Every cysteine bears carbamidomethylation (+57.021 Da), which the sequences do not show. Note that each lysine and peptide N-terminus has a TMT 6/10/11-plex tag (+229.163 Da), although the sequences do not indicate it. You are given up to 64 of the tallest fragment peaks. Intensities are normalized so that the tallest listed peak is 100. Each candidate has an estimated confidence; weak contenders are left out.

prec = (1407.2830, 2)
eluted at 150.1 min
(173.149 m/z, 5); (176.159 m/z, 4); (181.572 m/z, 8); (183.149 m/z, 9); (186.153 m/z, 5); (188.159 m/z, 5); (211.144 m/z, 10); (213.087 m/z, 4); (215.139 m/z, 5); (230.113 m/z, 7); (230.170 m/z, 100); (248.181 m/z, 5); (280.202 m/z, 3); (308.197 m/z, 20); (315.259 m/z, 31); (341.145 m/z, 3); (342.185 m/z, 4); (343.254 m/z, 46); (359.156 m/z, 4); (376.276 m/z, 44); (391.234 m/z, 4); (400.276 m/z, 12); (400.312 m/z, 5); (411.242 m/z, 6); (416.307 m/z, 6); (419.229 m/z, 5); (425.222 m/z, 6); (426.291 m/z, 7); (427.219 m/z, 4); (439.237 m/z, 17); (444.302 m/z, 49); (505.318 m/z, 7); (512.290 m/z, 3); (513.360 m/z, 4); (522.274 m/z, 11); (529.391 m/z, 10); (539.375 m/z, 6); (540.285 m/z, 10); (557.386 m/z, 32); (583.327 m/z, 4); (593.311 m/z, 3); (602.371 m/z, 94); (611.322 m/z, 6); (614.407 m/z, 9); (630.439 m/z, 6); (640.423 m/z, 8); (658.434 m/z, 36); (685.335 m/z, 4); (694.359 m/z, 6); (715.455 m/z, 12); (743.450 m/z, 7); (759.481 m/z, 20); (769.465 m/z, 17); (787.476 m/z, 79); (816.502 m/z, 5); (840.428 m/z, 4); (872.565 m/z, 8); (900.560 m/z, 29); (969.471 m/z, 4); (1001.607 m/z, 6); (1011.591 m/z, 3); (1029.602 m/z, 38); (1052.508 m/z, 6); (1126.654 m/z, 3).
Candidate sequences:
* ITLTEIEPPLMTATQETIPEK [99%]
Modified residues: only the fixed ones | Calculated monoisotopic mass: 2812.5549 Da | Share of listed intensity explained: 84% | Backbone bonds with an ion: 13 of 20 | Taxon: Mus musculus | Stretches of unproven order: P9-E16
Fragment matches: y1 (376.276), y2 (505.318), y3 (602.371), y4 (715.455), y5 (816.502), b1 (343.254), b2 (444.302), b3 (557.386), b4 (658.434), b5 (787.476), b6 (900.560), b7 (1029.602), b8 (1126.654), b2-H2O (426.291), b3-H2O (539.375), b4-H2O (640.423), b5-H2O (769.465), b7-H2O (1011.591), a1 (315.259), a2 (416.307), a3 (529.391), a4 (630.439), a5 (759.481), a6 (872.565), a7 (1001.607), internal PL-CO (183.149), internal PL (211.144), internal TL (215.139), internal TQ (230.113), internal PPL (308.197), internal TQE-H2O (341.145), internal PLM (342.185), internal TQE (359.156), internal PPLM (439.237), internal PPLMT (540.285), internal PPLMTA (611.322), tag ion (230.170)

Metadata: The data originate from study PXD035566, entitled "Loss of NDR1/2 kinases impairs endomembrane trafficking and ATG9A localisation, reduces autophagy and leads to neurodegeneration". Origin (species): Mus musculus. Recorded for this sample: strain: C57BL/6J background; material: hippocampus; time: postnatal day 20; extract: total proteome (phospho-enrichment flow-through), high-pH reversed-phase fraction; tmt mix: 5 control and 5 Ndr1/2 double knockout hippocampi; fraction: high-pH fraction 4. The digesting enzyme was trypsin. Fragmentation was carried out by HCD, with Orbitrap Eclipse as the instrument.